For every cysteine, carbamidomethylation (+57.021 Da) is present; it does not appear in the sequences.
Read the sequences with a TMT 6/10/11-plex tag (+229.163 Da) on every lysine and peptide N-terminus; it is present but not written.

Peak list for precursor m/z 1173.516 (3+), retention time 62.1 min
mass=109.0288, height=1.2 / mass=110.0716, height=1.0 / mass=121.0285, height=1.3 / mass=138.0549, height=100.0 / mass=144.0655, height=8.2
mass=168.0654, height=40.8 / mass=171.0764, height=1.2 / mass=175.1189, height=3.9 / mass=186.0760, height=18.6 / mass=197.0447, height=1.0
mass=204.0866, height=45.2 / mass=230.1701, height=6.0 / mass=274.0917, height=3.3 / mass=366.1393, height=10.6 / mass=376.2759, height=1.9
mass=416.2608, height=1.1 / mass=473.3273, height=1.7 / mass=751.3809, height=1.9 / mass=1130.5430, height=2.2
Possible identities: not identified
Neutral mass: 3517.526 Da

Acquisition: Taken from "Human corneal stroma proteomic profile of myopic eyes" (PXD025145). The material is from Homo sapiens. Sample conditions: run type: fraction series; material: corneal stroma tissue (surgical lenticule); clinical group: myopia; tmt channels: low myopia (3 pools) and high myopia (3 pools); fraction: fraction 5. Enzyme used for proteolysis: trypsin. The mass spectrometer used was Q Exactive, with HCD as the fragmentation method.